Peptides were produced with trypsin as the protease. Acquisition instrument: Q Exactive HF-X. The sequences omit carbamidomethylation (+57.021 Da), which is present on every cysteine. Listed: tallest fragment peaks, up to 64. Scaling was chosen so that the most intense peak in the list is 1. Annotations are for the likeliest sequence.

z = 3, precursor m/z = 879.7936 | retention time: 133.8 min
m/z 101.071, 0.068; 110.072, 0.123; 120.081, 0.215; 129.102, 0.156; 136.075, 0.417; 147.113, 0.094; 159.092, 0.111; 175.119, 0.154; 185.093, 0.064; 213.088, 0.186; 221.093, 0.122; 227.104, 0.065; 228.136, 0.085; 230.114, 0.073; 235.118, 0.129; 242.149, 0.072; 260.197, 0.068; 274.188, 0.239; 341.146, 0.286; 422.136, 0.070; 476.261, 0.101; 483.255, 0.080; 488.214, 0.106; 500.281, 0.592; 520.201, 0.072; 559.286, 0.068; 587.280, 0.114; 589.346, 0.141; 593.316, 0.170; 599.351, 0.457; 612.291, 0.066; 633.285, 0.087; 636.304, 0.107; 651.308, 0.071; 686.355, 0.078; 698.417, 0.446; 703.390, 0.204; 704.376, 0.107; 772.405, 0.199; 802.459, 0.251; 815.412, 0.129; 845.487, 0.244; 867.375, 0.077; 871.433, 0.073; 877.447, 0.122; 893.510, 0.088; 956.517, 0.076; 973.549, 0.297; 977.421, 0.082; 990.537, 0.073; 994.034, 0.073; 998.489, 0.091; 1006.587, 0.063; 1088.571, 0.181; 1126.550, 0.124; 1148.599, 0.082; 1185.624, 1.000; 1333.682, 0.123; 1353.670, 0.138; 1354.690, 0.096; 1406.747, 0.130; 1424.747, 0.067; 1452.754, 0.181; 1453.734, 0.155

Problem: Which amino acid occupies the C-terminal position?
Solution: Residue: arginine (R).

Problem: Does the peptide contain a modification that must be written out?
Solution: No, none.

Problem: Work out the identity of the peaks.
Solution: {"immonium Q": 101.071, "immonium H": 110.072, "immonium F": 120.081, "immonium Y": 136.075, "y1": 175.119, "PD-CO internal": 185.093, "PD internal": 213.088, "b2": 221.093, "PE internal": 227.104, "IN internal": 228.136, "PH internal": 235.118, "LQ internal": 242.149, "y2": 274.188, "PDQ internal": 341.146, "PHLQ internal": 476.261, "y4-NH3": 483.255, "PDQF internal": 488.214, "y4": 500.281, "b5-H2O": 520.201, "PDQFV internal": 587.280, "PHLQI internal": 589.346, "y10++": 593.316, "y5": 599.351, "b6-H2O": 633.285, "b6": 651.308, "y6": 698.417, "PHLQIN internal": 703.390, "y7": 845.487, "y8-NH3": 956.517, "y8": 973.549, "y17++": 994.034, "b9": 998.489, "y9": 1088.571, "b10": 1126.550, "y10": 1185.624, "b12": 1353.670, "a13": 1424.747, "b13": 1452.754}

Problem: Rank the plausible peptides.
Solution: YGSETIPHLQINVPDQFVVPEVR
Chance of being right: 0.99